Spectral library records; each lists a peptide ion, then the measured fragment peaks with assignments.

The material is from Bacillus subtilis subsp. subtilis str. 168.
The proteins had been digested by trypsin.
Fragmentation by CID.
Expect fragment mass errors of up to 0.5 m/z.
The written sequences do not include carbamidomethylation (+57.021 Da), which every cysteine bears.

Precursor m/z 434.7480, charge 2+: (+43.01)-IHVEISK
mass=413.4, height=100
mass=356.9, height=51 (y6²⁺)
mass=575.4, height=26 (y5)
mass=426.4, height=19
mass=294.2, height=10 (b2)
mass=425.6, height=10 (prec-H2O²⁺)
mass=323.0, height=7
mass=712.5, height=7 (y6)
mass=476.3, height=6 (y4)
mass=251.2, height=6
mass=419.2, height=5
mass=417.3, height=4
mass=576.5, height=4 (y5+i)
mass=624.4, height=4
mass=522.3, height=3 (b4)
mass=523.6, height=3
mass=347.3, height=3 (y3)
mass=486.5, height=3
mass=635.3, height=3 (b5)
mass=324.9, height=3
mass=722.5, height=3 (b6)
mass=416.5, height=3
mass=404.2, height=3
mass=234.1, height=3 (y2)
mass=393.3, height=3 (b3)
mass=244.1, height=2
mass=420.0, height=2
mass=211.0, height=2
mass=423.2, height=2
mass=321.0, height=2
mass=216.2, height=2
mass=414.4, height=2
mass=623.5, height=2
mass=677.5, height=2
mass=404.9, height=2
mass=129.2, height=2
mass=503.4, height=2
mass=524.4, height=2
mass=625.5, height=1
mass=713.5, height=1 (y6+i)
Estimated probability: 0.90